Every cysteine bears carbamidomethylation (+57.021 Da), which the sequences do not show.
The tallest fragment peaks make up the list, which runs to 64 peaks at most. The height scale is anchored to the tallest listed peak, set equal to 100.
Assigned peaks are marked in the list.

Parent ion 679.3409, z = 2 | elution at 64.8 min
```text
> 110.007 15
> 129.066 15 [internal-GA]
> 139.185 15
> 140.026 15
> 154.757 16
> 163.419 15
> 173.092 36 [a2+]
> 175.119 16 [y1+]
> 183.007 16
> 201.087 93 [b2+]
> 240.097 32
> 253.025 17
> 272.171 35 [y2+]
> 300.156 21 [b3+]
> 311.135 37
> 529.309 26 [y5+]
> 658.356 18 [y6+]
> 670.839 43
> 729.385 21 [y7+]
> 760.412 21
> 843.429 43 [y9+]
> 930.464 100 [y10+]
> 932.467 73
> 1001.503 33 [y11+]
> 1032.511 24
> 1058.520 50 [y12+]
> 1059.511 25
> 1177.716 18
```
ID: AEVGASGGAEVSAPR
Match confidence: 99%
Elemental formula: C55H92N18O22 | Monoisotopic mass: 1356.6634 Da | Share of listed intensity explained: 57% | Cleavages seen: 10 of 14 | Protein: Uncharacterized protein (LOC112282724, A0A2K1KIV2) | Residues: 88-102 | Taxon: Physcomitrium patens | Observed mass: 1356.667 Da

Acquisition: Material from Physcomitrium patens was analysed. Digestion protease: trypsin. Mass spectrometer: Q Exactive. Fragmentation method: HCD.